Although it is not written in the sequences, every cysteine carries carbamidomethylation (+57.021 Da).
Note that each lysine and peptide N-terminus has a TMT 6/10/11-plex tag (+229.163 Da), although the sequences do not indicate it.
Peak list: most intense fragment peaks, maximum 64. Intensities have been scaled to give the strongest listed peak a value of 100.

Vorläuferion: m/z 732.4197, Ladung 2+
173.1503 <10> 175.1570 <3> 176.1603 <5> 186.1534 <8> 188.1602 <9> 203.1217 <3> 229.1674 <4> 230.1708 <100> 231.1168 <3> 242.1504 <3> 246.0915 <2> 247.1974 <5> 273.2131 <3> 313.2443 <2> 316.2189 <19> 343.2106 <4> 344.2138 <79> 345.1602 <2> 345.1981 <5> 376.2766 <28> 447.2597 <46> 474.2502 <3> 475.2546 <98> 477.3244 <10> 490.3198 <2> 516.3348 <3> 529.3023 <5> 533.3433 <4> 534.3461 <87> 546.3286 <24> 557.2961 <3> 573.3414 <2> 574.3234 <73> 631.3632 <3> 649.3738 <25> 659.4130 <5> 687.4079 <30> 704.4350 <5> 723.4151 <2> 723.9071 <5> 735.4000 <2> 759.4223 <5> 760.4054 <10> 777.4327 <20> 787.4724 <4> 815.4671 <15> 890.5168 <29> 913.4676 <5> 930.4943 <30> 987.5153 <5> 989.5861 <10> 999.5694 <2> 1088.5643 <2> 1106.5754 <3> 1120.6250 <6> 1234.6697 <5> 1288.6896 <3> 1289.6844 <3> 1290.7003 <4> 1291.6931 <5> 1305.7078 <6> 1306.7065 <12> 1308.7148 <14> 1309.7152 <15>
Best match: NMVLQN(deam)GTK
Confidence: 99%
Also possible: none found
PTMs: deamidation on N6; Molecular formula: C57[13C]8H112N14[15N]2O19S; Calculated mass: 1462.8219 Da; Error: +2.0 ppm; Protein match: Lysosome membrane protein 2 (Scarb2, O35114); Taxon: Mus musculus
Annotation: internal MV-28 (203.1217) | intact tag (230.1708) | internal MV (231.1168) | internal LQ (242.1504) | a1 (316.2189) | b1 (344.2138) | y1 (376.2766) | a2 (447.2597) | b2 (475.2546) | y2 (477.3244) | y3-18 (516.3348) | y3 (534.3461) | a3 (546.3286) | b3-17 (557.2961) | b3 (574.3234) | y4-18 (631.3632) | y4 (649.3738) | a4 (659.4130) | b4 (687.4079) | parent-18^2 (723.4151) | parent-17^2 (723.9071) | y5-18 (759.4223) | y5-17 (760.4054) | y5 (777.4327) | a5 (787.4724) | b5 (815.4671) | y6 (890.5168) | b6-17 (913.4676) | b6 (930.4943) | b7 (987.5153) | y7 (989.5861) | b8 (1088.5643) | y8 (1120.6250)

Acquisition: Sample source (organism): Mus musculus. Experimental condition: strain: C57BL/6J; material: pancreatic islets.